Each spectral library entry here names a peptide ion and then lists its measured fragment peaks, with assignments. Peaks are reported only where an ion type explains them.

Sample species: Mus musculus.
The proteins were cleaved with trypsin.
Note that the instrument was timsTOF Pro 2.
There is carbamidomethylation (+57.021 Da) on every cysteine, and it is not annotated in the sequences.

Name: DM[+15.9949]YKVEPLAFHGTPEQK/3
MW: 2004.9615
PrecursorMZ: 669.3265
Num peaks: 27
263.067 70 b2
292.166 19 int YK
357.212 17 int KVE
398.698 49 y7++
411.222 16 int EPLA
472.228 36 y8++
484.238 40 y4-NH3
501.261 63 y4
602.305 16 y5
612.815 31 y11++
613.317 40 y11++ isotope
641.323 27 y6-H2O
647.993 53 p-CH4SO+++
653.295 18 b5
659.336 100 y6
718.340 23 b6-CH4SO
726.875 18 y13++
753.366 94 b13++
778.382 23 y7-H2O
779.375 27 y7-NH3
782.335 77 b6
796.395 87 y7
866.407 22 b15++
943.462 49 y8
1014.510 16 y9
1063.511 40 b9
1210.578 19 b10
Confidence in the match: near certain, 99%